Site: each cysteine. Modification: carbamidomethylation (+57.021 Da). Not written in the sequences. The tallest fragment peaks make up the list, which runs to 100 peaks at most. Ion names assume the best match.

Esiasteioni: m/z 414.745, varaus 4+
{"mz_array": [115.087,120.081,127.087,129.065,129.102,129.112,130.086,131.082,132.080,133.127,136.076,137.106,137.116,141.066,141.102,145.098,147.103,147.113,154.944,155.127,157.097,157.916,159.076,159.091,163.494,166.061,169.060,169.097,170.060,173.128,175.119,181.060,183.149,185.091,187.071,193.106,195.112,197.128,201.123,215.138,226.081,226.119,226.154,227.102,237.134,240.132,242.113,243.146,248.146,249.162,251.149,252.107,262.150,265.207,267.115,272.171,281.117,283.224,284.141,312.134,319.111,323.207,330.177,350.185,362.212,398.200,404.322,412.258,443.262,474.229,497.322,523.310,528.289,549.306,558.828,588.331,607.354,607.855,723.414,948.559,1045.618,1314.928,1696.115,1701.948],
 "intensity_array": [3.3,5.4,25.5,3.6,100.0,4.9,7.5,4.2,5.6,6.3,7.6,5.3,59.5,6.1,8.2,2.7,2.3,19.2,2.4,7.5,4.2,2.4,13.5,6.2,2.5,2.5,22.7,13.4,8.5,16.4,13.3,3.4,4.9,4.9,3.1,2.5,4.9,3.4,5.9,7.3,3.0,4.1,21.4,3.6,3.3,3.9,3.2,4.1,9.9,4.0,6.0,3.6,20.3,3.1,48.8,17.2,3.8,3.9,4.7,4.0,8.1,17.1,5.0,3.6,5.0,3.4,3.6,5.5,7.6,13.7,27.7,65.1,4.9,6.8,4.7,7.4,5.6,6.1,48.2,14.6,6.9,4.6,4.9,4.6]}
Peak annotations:
175.119 → y1 +R
272.171 → y2 +P
497.322 → y4 +PK
249.162 → y4++
723.414 → y6 +PE
362.212 → y6++
948.559 → y8 +PK
1045.618 → y9 +P
523.310 → y9++
558.828 → y10++ +A
607.354 → y11++ +P
157.097 → b1 +(+43.01)-L
443.262 → b4 +SAK
226.119 → b2-H2O
262.150 → b5-NH3++
129.102 → a1
323.207 → int(PPK)
549.306 → int(PPKPE)
129.112 → immonium R
607.855 → y11++ 13C
Match: (+43.01)-LSAKPAPPKPEPKPR 99%
Modifications: carbamylation on the N-terminus
Theoretical neutral mass: 1654.9519 Da
Matched intensity: 43%
Bond coverage: 9 of 14
Taxon: Homo sapiens
Measured neutral mass: 1654.951 Da
Order not fixed by the main ion series: S2-K4, P8-K9, P10-E11, P12-K13

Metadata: Organism: Homo sapiens. Conditions of this sample: material: cultured cells; fraction: HILIC fraction 13. The protease used was trypsin. MS/MS fragmentation: HCD.